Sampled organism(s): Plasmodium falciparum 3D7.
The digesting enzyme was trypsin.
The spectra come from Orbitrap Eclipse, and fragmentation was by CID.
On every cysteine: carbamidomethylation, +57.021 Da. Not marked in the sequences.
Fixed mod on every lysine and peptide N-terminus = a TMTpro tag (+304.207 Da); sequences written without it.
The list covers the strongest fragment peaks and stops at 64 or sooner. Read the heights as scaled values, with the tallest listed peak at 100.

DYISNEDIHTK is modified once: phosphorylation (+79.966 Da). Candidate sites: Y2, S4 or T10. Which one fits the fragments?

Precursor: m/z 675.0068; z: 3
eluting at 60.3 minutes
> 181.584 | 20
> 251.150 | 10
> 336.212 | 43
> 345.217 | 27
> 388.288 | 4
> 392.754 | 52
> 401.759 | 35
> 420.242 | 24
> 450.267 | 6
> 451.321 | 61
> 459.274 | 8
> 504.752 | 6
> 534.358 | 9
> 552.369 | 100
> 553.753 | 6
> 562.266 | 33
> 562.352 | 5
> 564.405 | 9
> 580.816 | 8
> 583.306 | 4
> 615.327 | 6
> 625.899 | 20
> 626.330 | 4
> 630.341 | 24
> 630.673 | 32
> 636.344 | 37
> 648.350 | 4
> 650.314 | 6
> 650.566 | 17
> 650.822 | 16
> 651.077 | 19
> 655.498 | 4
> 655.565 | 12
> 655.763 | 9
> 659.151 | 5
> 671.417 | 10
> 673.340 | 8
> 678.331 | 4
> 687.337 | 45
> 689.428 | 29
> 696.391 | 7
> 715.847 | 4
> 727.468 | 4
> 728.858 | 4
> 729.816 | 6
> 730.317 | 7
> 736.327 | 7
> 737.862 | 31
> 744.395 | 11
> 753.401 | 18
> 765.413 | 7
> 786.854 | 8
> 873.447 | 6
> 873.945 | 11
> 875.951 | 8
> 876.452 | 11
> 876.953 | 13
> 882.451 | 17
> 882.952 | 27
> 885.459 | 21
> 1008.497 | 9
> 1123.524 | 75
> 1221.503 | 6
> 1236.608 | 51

S4 accounts for b2 at 583.306 and b3 at 696.391, which Y2 cannot do. Ion evidence (y4^2+ at 401.759, y2 at 552.369 and y3 at 689.428) fits S4, not T10. The answer is S4, corresponding to DYIS[Phospho]NEDIHTK.

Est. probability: 99%
Peak annotations: 451.32 = y1, 552.37 = y2, 689.43 = y3, 345.22 = y3^2+, 401.76 = y4^2+, 459.27 = y5^2+, 580.82 = y7^2+, 420.24 = b1, 583.31 = b2, 696.39 = b3, 1221.50 = b7, 736.33 = b9^2+, 786.85 = b10^2+, 534.36 = y2-H2O, 671.42 = y3-H2O, 336.21 = y3-H2O^2+, 392.75 = y4-H2O^2+, 450.27 = y5-H2O^2+, 615.33 = y8-H3PO4^2+, 753.40 = y10-H3PO4^2+, 765.41 = b4-H3PO4, 1008.50 = b6-H3PO4, 1123.52 = b7-H3PO4, 1236.61 = b8-H3PO4, 687.34 = b9-H3PO4^2+, 737.86 = b10-H3PO4^2+, 251.15 = int. IH